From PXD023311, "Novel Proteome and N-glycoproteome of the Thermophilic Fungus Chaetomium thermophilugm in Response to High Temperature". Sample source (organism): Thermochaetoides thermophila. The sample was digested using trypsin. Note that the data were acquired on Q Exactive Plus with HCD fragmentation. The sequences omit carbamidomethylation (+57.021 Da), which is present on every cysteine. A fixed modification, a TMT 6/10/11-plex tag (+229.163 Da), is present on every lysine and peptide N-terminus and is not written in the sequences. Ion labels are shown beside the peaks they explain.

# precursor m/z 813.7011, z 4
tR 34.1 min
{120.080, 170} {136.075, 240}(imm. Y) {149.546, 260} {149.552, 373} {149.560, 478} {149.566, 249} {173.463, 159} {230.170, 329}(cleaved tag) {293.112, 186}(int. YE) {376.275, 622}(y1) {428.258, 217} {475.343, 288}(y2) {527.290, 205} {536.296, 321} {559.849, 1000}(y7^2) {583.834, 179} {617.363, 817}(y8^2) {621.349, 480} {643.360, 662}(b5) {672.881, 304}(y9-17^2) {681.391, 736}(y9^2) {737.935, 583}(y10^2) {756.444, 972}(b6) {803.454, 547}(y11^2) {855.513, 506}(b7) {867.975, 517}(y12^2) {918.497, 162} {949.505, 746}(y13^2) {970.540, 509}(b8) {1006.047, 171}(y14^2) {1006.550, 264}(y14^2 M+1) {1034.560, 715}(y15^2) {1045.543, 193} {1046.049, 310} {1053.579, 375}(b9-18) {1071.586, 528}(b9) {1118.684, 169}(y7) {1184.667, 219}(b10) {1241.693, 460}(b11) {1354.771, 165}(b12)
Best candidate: IGAGDIVDTIGLYEMLQN(deam)GGKGDVK 99%
Molecular formula: C135[13C]12H242N31[15N]3O45S
Theoretical neutral mass: 3250.7728 Da
Mass error: +0.8 ppm
Matched intensity: 77%
Backbone bonds with an ion: 16 of 24
Protein match: Aconitate hydratase, mitochondrial (CTHT_0062780, G0SE79)
Position in protein: 744-768
Organism: Chaetomium thermophilum
Precursor neutral mass: 3250.775 Da